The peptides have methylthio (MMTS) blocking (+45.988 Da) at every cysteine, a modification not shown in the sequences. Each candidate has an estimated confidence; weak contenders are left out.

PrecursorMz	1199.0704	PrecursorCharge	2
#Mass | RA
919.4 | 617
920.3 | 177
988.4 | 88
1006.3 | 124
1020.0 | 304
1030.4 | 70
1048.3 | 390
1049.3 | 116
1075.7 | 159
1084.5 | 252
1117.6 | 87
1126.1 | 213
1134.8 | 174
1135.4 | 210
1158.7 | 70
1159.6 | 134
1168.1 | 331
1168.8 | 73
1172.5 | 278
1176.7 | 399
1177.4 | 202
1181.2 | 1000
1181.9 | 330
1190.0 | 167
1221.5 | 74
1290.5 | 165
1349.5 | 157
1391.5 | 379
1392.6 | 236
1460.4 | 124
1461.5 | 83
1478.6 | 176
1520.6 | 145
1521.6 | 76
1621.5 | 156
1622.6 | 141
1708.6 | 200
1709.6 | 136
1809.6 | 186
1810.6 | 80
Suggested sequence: KTETQTSTETNKEGTQSELER
Est. probability: 0.99
PTMs: none | Formula: C95H161N29O43 | Cleavages seen: 12 of 20 | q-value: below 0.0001 | Protein match: 26S proteasome non-ATPase regulatory subunit 4 (BEMITA_LOCUS1728, A0A9P0A1M1) | Protein positions: 236-256 | Residues the ladder does not order: T4-Q5, G14-R21
Assignments:
m/z 919.4: y8
m/z 1048.3: y9
m/z 1290.5: y11
m/z 1391.5: y12
m/z 1520.6: y13
m/z 1621.5: y14
m/z 1708.6: y15
m/z 1809.6: y16
m/z 1020.0: y18^2+
m/z 1084.5: y19^2+
m/z 1135.4: y20^2+
m/z 1006.3: b9
m/z 1221.5: b11
m/z 1349.5: b12
m/z 1478.6: b13
m/z 1030.4: y9-H2O
m/z 1126.1: y20-H2O^2+
m/z 988.4: b9-H2O
m/z 1190.0: p-H2O^2+
m/z 920.3: y8 isotope
m/z 1049.3: y9 isotope
m/z 1392.6: y12 isotope
m/z 1521.6: y13 isotope
m/z 1622.6: y14 isotope
m/z 1709.6: y15 isotope
m/z 1810.6: y16 isotope

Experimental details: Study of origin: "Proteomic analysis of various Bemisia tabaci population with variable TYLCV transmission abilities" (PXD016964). Sampled organism(s): Bemisia tabaci. Sample details: material: whole adult insects; medium: cotton seedlings. Digestion of the proteins employed trypsin. Spectrometer: LTQ Orbitrap Velos. Expect fragment mass errors of up to 0.5 m/z.